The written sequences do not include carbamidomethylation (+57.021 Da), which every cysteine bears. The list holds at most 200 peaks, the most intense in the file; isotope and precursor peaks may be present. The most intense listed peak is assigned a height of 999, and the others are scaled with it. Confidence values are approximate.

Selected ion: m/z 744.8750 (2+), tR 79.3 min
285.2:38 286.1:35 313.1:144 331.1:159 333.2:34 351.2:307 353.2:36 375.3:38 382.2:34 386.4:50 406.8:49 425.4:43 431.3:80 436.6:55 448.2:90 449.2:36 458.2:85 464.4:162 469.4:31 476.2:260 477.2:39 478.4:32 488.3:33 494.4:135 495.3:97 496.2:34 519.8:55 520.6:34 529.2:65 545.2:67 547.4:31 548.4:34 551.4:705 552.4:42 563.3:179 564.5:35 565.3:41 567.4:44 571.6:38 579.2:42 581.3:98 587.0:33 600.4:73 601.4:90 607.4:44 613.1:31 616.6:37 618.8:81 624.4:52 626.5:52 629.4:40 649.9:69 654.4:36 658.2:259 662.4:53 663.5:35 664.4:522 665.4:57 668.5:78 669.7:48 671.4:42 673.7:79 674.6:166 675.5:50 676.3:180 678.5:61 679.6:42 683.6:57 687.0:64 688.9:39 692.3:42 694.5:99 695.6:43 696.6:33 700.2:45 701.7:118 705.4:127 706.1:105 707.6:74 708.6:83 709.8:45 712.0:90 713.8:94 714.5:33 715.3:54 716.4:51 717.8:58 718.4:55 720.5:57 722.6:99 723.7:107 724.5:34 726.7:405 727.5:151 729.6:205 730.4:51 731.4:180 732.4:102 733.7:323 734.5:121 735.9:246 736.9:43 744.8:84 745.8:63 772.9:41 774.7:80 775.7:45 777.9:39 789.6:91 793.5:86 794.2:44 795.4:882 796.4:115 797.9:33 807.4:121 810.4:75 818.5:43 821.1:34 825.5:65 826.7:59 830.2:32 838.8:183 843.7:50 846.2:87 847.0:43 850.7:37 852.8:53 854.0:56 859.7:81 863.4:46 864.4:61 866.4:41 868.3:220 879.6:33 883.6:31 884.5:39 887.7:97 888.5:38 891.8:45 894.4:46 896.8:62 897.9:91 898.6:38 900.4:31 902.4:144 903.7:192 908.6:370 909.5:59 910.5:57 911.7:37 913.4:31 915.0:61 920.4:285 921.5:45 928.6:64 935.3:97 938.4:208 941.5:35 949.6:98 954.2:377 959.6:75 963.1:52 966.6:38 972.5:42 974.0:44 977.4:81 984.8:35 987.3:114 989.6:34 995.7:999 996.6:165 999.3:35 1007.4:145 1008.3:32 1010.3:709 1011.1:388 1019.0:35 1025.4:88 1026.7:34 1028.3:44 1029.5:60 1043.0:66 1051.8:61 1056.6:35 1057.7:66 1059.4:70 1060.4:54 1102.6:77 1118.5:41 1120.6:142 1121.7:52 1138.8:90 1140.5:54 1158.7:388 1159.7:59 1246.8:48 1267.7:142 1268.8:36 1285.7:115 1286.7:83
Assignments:
313.1	b4-H2O
331.1	b4
351.2	y3
464.4	y4
476.2	b5-H2O
477.2	b5-H2O 13C
494.4	b5
551.4	y5
552.4	y5 13C
581.3	b6
664.4	y6
665.4	y6 13C
676.3	b7-H2O
694.5	b7
695.6	b7 13C
735.9	precursor-H2O²⁺
795.4	y7
796.4	y7 13C
807.4	b8-H2O
825.5	b8
908.6	y8
909.5	y8 13C
920.4	b9-H2O
921.5	b9-H2O 13C
938.4	b9
995.7	y9
996.6	y9 13C
1007.4	b10-H2O
1008.3	b10-H2O 13C
1025.4	b10
1120.6	b11-H2O
1121.7	b11-H2O 13C
1158.7	y10
1159.7	y10 13C
1267.7	b12-H2O
1268.8	b12-H2O 13C
1285.7	b12
1286.7	b12 13C
Candidate: DGGTYSIMLSLFGK [99%]
Theoretical neutral mass: 1487.7330 Da
Mass error: +1.6 ppm
From protein: Pentacotripeptide-repeat region of PRORP domain-containing protein (Tb11.02.5120, Q384U4)
Location: 836-849
Taxon: Trypanosoma brucei
Observed mass: 1487.735 Da
Order not shown by the fragments: D1-T4, G13-K14

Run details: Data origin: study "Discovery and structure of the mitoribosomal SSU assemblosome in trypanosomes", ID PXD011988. Taxon: Trypanosoma brucei brucei TREU927. Sample details: strain: TREU927; material: affinity-purified mitoribosomal small subunit assembly intermediate. The peptides result from digestion with trypsin. Measured on LTQ Orbitrap Elite. Fragments were measured at unit resolution, so match them within 0.5 m/z.